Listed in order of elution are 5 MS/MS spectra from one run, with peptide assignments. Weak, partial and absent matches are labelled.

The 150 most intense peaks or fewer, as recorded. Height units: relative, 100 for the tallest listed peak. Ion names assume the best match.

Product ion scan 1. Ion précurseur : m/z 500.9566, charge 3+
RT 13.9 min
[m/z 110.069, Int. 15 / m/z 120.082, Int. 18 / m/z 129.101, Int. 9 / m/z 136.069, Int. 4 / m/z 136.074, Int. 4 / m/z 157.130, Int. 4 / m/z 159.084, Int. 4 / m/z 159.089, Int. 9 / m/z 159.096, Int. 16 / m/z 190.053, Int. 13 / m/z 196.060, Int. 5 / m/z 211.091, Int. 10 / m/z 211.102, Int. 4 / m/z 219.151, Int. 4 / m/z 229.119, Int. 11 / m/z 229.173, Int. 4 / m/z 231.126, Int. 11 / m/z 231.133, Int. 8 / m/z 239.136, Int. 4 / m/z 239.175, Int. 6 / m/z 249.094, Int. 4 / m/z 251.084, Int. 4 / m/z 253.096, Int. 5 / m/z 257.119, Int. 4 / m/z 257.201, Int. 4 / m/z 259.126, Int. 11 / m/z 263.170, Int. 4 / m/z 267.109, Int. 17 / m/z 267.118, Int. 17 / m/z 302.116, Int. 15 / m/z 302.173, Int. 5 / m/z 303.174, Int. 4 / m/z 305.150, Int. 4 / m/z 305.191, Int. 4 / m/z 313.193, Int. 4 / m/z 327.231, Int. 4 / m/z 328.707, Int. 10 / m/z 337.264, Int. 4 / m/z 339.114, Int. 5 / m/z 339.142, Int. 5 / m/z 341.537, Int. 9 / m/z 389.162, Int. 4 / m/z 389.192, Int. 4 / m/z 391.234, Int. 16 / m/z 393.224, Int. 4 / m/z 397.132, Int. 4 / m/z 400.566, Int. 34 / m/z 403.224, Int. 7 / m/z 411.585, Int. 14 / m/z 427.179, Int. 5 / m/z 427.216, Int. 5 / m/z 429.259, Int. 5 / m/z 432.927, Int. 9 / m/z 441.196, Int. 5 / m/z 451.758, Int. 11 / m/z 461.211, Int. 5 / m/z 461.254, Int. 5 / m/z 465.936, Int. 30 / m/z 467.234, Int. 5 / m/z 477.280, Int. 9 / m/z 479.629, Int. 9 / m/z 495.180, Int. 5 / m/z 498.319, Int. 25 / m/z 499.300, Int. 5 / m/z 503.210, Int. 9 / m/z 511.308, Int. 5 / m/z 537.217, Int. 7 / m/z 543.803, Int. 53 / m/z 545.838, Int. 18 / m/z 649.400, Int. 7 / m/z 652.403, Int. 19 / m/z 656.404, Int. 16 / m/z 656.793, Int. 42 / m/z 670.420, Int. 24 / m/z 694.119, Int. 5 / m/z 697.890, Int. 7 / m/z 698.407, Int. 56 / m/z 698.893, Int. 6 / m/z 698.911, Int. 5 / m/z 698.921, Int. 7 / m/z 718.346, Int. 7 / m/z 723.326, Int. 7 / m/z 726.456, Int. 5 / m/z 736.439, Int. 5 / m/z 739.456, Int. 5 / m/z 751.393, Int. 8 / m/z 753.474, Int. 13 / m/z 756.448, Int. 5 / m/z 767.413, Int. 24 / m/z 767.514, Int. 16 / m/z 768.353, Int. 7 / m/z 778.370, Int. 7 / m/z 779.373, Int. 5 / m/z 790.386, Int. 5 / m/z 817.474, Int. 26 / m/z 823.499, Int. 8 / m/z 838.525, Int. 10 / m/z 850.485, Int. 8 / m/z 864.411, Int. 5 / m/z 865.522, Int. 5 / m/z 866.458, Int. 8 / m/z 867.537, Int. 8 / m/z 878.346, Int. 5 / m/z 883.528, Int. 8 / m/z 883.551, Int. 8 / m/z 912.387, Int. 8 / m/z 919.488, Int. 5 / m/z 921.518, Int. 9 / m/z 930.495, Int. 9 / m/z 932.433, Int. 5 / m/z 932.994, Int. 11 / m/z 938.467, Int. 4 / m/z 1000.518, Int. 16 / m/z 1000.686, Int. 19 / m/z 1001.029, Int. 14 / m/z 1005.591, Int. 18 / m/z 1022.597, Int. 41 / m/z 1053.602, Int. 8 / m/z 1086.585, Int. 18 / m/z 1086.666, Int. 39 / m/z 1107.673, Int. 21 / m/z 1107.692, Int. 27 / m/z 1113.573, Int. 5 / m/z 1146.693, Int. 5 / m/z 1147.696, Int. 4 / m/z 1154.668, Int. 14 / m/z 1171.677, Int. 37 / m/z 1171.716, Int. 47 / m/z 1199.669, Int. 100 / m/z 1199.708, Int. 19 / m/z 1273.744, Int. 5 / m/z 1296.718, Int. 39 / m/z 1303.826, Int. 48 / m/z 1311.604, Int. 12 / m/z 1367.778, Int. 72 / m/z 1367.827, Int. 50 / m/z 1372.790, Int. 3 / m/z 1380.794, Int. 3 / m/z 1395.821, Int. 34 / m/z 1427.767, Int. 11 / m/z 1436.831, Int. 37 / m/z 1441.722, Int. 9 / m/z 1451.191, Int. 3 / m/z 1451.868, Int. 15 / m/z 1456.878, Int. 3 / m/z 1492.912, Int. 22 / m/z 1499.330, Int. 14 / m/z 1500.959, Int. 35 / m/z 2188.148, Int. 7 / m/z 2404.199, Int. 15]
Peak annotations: 159.089 imm. W, 257.201 a2, 302.173 y3, 498.319 b4, 543.803 b8^2, 652.403 y6-18, 670.420 y6, 698.407 b11^2, 698.911 b11^2 M+1, 817.474 y7, 930.495 b7, 1022.597 b8-64, 1086.585 b8, 1171.677 a9, 1199.669 b9, 1296.718 b10, 1367.827 a11, 1395.821 b11
What it could be:
1. RKVNWM[+15.9949]VRLPVS (likely)
Neutral mass: 1499.848 Da

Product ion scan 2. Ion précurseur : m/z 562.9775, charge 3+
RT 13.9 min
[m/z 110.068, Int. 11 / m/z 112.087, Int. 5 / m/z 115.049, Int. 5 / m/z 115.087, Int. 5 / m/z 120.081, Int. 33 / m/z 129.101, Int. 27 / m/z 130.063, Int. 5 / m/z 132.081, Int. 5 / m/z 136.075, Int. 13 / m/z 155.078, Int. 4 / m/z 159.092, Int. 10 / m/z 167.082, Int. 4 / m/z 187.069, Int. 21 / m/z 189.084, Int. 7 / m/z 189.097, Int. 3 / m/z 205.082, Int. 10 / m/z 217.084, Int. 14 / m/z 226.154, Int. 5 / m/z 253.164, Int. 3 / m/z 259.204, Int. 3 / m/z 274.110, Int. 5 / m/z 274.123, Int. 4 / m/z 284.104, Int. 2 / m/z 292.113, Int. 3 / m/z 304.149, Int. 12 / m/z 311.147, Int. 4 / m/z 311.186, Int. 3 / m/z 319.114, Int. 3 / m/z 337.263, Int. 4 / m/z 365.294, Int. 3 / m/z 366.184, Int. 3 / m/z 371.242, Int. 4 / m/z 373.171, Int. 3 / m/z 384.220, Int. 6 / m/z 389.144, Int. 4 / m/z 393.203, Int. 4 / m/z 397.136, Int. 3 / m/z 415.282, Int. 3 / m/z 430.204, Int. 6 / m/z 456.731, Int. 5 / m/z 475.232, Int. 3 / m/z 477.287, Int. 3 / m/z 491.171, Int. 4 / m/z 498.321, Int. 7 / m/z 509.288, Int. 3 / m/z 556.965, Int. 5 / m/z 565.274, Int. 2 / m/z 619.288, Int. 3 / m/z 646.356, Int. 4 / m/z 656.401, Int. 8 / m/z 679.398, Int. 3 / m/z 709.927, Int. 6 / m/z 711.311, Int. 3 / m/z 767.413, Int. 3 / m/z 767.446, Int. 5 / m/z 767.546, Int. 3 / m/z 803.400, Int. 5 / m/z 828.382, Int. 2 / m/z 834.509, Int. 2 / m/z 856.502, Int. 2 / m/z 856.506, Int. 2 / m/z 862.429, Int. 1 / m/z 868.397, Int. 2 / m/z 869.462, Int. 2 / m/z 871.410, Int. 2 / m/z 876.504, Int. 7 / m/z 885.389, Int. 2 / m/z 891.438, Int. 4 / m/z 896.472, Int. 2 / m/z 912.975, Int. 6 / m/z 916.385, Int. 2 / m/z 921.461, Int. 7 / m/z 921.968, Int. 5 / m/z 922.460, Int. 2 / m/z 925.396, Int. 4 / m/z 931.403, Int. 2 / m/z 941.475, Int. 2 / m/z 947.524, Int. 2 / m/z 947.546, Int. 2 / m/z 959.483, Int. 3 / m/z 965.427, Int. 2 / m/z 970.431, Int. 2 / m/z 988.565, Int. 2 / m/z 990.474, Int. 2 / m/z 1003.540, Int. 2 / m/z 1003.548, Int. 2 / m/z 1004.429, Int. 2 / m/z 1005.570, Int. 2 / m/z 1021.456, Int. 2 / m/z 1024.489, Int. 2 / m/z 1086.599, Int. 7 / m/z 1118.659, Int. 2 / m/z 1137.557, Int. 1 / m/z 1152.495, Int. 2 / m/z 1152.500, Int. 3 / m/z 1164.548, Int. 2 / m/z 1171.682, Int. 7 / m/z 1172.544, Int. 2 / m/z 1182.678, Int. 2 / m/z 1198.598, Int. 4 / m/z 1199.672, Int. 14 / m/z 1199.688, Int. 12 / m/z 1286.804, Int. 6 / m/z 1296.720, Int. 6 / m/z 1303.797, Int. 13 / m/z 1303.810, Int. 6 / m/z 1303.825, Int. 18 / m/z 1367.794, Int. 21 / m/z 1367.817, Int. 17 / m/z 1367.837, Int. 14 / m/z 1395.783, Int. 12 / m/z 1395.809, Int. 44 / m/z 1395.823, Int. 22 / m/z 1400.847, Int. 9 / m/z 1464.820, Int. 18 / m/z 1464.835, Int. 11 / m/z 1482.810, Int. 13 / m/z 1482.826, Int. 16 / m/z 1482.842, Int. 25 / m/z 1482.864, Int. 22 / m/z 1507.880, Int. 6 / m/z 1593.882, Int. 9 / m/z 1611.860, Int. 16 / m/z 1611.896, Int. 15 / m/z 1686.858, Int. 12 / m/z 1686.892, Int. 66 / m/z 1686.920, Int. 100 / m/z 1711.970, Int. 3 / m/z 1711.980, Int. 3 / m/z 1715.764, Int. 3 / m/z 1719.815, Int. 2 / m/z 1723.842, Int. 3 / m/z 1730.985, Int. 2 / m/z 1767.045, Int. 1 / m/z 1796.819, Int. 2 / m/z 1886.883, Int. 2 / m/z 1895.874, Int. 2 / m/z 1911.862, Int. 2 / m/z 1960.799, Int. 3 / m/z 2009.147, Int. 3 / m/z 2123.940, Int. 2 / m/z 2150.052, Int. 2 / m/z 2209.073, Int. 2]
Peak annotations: 112.087 imm. R-17, 159.092 imm. W, 187.069 y2-18, 205.082 y2, 274.110 y3-18, 292.113 y3, 373.171 y4-18, 498.321 b4, 556.965 precursor-18^3, 856.502 y8, 1003.540 y9, 1086.599 b8, 1171.682 a9, 1182.678 b9-17, 1199.688 b9, 1296.720 b10, 1367.817 a11, 1395.809 b11, 1464.820 b12-18, 1482.842 b12, 1593.882 b13-18, 1611.896 b13, 1686.920 precursor
What it could be:
1. RKVNWM[+15.9949]VRLPVSEG (near certain)
Chemical formula: C74H123N23O20S | Theoretical neutral mass: 1685.9035 Da | Mass error: +4.2 ppm | Explained intensity: 32% | Neutral mass: 1685.911 Da

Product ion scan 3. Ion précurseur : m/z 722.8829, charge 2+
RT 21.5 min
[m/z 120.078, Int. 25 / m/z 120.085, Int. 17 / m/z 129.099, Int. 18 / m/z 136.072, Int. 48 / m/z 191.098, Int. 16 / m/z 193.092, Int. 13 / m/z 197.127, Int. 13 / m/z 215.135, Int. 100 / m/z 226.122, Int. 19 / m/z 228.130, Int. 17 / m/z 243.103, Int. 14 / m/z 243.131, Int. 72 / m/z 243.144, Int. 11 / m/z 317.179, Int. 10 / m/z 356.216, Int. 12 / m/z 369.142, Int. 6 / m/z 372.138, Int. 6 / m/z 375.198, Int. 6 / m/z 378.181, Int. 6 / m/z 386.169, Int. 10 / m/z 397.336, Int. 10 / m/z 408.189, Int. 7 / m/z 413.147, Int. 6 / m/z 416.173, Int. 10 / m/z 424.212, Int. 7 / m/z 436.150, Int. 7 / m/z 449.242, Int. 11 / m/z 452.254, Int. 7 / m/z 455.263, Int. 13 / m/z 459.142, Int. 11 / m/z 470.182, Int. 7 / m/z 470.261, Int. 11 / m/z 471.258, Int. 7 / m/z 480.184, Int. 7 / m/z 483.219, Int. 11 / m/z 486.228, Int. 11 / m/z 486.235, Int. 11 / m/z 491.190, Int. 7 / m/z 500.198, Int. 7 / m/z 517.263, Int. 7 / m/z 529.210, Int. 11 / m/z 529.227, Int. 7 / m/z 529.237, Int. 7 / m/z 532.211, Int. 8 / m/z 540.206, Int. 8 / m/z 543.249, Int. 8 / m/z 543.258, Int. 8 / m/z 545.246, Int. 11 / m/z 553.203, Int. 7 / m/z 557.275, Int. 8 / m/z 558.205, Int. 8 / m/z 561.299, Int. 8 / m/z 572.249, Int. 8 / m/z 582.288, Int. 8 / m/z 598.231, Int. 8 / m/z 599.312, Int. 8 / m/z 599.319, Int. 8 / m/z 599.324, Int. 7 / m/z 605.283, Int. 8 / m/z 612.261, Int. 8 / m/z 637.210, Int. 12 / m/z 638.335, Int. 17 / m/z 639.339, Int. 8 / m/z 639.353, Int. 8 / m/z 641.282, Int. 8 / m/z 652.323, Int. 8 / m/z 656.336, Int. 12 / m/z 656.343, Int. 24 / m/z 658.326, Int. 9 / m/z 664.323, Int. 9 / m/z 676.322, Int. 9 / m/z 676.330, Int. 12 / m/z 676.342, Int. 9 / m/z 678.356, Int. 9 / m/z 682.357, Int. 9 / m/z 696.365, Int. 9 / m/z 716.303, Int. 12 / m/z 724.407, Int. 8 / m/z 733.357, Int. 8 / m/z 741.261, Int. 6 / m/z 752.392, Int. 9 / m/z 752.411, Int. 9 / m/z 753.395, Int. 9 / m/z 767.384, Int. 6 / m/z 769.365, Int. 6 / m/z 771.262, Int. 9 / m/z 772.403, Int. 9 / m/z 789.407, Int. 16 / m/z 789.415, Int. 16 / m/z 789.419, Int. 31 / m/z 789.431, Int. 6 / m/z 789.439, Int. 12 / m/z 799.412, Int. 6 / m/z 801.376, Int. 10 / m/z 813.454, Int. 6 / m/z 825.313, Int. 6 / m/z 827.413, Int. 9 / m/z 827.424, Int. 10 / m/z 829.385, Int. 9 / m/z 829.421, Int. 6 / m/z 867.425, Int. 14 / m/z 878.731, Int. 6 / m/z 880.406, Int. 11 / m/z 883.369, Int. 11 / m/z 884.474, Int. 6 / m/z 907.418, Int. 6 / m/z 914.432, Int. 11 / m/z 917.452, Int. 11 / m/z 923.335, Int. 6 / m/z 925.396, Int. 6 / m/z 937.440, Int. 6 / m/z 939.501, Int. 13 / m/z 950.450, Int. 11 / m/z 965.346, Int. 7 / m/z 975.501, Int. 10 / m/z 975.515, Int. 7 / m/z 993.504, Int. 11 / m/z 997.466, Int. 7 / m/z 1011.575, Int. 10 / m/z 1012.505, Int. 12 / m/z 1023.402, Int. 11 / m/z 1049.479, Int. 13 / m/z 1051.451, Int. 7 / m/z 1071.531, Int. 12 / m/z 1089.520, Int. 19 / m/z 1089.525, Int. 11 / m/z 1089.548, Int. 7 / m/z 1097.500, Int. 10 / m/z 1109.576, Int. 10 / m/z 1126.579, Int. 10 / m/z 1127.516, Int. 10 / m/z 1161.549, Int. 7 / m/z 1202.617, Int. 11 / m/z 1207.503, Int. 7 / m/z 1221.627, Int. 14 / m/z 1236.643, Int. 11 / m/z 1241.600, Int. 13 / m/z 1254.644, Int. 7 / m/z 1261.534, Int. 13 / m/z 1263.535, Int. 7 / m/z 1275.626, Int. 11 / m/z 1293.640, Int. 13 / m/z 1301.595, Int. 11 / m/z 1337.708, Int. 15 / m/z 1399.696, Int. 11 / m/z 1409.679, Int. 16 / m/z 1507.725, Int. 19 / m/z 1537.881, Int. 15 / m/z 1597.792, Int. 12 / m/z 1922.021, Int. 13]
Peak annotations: 191.098 y2, 215.135 a2, 243.131 b2, 356.216 b3, 416.173 y4-17, 452.254 b4-18, 470.261 b4, 471.258 internal-LDKN, 486.228 internal-DKNQ, 529.237 internal-NWLD, 561.299 y5, 638.335 b5-18, 639.339 b5-18 M+1, 656.343 b5, 658.326 y6-18, 676.330 y6, 678.356 b11^2, 752.392 b6-17, 753.395 b6-17 M+1, 772.403 y7-17, 789.407 y7, 867.425 b7-17, 884.474 b7, 975.501 y8, 1071.531 y9-18, 1089.525 y9, 1109.576 b9-17, 1126.579 b9, 1202.617 y10, 1236.643 b10-18, 1254.644 b10, 1337.708 b11-18
What it could be:
1. EIINWLDKNQTA (near certain)
Chemical formula: C64H101N17O21 | Theoretical neutral mass: 1443.7358 Da | Mass error: +10.7 ppm | Explained intensity: 29% | Neutral mass: 1443.751 Da

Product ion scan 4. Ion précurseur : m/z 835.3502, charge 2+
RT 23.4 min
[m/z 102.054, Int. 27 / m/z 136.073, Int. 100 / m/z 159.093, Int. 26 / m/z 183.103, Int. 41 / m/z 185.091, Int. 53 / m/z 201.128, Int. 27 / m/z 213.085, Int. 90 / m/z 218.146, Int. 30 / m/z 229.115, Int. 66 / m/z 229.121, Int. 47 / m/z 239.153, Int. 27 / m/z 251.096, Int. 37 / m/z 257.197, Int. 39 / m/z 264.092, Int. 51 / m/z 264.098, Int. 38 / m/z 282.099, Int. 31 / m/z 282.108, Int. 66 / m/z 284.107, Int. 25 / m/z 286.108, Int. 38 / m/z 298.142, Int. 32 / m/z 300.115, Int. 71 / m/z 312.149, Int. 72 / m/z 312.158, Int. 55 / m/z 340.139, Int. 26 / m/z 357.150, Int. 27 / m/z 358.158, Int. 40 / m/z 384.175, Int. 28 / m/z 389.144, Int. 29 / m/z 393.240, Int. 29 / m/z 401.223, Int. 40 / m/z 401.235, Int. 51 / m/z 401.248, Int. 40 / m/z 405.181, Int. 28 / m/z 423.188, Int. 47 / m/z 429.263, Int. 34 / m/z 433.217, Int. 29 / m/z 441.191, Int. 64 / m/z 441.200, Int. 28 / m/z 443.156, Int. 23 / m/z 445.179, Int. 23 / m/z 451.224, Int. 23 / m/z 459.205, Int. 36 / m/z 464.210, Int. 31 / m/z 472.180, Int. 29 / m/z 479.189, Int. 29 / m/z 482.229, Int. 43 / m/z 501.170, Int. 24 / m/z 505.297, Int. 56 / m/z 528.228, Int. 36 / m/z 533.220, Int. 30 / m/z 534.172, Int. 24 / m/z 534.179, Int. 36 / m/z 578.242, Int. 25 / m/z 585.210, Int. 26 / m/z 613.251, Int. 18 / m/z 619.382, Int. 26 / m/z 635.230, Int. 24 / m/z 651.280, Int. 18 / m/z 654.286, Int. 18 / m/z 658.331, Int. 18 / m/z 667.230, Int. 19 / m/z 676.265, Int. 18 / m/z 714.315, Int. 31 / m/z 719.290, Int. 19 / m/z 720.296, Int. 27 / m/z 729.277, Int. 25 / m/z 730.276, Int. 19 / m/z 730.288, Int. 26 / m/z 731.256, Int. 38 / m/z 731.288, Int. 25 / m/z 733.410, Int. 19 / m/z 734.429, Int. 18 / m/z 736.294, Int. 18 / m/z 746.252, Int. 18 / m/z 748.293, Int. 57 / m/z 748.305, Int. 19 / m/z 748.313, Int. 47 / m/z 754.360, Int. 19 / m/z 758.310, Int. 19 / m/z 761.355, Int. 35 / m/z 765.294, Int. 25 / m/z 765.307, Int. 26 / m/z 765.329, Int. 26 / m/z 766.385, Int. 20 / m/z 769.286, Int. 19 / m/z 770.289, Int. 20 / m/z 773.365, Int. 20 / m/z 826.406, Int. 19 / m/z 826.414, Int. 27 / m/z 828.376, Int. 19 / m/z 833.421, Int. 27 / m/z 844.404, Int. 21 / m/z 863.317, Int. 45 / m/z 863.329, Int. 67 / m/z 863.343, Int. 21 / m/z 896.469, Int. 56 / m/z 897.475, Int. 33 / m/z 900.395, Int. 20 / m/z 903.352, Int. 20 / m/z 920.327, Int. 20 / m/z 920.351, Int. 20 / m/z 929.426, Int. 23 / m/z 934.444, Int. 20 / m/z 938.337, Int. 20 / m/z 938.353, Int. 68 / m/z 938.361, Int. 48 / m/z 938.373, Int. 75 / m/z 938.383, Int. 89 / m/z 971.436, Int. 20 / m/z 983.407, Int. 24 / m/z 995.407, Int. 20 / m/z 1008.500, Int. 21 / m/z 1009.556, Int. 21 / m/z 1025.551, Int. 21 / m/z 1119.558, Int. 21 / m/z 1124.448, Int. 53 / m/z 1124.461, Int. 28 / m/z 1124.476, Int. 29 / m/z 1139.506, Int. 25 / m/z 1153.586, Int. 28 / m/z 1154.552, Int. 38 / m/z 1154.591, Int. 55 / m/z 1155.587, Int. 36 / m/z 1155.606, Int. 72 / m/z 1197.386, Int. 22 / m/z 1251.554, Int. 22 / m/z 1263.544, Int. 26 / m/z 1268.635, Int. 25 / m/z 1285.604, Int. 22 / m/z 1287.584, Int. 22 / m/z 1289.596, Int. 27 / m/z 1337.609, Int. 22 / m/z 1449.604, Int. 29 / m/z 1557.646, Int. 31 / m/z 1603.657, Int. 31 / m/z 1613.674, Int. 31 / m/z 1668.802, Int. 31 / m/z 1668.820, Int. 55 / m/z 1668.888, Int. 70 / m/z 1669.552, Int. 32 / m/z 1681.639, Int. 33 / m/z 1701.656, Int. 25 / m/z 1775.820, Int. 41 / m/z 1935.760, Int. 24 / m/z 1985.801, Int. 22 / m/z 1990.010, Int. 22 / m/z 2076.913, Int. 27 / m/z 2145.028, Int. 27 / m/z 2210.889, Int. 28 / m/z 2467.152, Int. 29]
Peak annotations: none
What it could be: unknown
Neutral mass: 1668.686 Da
Part of the spectrum fits: DPSTLEQYDLSSLAK, charge 2, m/z 833.92; its peaks: 213.085 b2, 218.146 y2, 300.115 b3, 505.297 y5, 733.410 y7, 896.469 y8, 1153.586 y10

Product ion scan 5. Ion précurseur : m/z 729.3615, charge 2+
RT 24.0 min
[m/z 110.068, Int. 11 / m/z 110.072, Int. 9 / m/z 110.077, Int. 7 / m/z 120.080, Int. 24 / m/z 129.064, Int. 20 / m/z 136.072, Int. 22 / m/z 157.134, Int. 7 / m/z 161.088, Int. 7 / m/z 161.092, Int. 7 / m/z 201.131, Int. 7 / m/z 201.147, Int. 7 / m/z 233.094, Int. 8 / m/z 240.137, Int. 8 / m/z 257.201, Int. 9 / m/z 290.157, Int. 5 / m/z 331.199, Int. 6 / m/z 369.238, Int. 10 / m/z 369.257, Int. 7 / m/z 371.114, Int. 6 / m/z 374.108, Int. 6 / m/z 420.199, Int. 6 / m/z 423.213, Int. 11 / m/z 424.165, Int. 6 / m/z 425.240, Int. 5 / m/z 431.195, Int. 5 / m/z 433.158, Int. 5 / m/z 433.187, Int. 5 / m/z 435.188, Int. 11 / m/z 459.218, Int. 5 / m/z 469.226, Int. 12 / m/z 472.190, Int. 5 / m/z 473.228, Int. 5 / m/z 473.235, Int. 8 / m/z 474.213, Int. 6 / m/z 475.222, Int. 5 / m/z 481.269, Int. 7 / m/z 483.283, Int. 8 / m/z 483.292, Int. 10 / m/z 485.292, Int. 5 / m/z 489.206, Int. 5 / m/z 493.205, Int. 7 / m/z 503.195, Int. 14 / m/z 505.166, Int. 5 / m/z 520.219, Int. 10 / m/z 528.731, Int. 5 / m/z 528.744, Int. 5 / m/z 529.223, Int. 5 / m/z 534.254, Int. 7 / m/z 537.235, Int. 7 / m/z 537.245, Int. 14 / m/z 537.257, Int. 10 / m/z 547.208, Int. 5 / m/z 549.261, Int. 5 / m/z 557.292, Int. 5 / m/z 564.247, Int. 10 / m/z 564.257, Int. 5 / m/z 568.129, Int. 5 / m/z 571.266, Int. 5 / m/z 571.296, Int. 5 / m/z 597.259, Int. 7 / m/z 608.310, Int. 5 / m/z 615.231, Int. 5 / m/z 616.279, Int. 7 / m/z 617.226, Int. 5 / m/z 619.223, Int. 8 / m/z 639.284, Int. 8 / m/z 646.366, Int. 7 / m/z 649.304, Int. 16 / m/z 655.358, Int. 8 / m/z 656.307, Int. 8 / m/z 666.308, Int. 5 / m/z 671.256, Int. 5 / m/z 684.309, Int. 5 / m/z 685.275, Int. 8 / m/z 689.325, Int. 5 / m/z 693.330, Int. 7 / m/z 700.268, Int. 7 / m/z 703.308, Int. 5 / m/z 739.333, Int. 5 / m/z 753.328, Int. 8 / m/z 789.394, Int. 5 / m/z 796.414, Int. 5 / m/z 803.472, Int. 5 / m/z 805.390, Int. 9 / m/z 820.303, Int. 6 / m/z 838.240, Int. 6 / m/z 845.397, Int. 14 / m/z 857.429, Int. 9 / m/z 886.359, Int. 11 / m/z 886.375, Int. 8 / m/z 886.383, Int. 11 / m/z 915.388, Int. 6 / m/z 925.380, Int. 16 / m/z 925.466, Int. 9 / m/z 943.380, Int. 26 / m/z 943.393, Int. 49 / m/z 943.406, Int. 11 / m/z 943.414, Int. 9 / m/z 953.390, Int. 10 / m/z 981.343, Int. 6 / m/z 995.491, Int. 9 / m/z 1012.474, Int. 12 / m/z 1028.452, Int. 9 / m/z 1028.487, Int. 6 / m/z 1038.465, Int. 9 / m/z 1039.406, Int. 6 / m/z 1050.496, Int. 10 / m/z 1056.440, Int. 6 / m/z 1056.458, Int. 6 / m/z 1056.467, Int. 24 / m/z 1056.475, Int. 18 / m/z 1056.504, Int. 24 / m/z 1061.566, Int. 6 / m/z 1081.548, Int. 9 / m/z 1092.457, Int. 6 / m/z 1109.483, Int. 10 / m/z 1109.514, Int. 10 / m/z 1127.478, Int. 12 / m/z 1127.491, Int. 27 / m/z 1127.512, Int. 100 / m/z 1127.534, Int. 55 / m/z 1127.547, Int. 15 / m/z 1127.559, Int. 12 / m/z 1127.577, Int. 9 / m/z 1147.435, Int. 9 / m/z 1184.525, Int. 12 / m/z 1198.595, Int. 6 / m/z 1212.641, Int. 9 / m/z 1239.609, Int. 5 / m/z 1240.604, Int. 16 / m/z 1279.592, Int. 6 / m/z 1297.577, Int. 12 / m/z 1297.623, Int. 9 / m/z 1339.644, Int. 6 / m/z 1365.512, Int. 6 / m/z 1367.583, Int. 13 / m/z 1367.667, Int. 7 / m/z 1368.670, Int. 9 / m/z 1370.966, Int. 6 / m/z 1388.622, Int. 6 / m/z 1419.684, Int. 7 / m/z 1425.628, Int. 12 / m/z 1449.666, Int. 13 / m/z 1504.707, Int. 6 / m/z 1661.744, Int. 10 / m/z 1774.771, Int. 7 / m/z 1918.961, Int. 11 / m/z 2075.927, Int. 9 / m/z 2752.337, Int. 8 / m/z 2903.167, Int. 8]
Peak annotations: 110.072 imm. H, 120.080 imm. F, 161.092 y2, 331.199 y4, 472.190 b9^2, 520.219 b5-17, 528.744 b10^2, 537.245 b5, 564.257 b11^2, 649.304 b13^2, 666.308 b6-18, 684.309 b6, 753.328 b7-18, 886.375 b8, 915.388 a9, 925.380 b9-18, 943.393 b9, 1028.487 a10, 1038.465 b10-18, 1056.475 b10, 1109.514 b11-18, 1127.512 b11, 1240.604 b12, 1279.592 b13-18, 1297.623 b13, 1368.670 b14
What it could be:
1. DGIHNFSDGLAIGAA (toss-up)
2. DGLHNFSDGLAIGAA (toss-up)
Neutral mass: 1456.708 Da

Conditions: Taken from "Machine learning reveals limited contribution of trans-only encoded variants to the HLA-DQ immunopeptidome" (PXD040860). The sample was taken from Homo sapiens. Sample conditions: run type: fraction series; strain: IHW09061; material: HLA-homozygous B lymphoblastoid cells; medium: RPMI with 15% fetal bovine serum and sodium pyruvate; extract: HLA-DQ-bound peptides (SPVL3 antibody affinity eluate); fraction: RP-HPLC fraction 22. Protease: none. MS/MS acquired on TripleTOF 5600.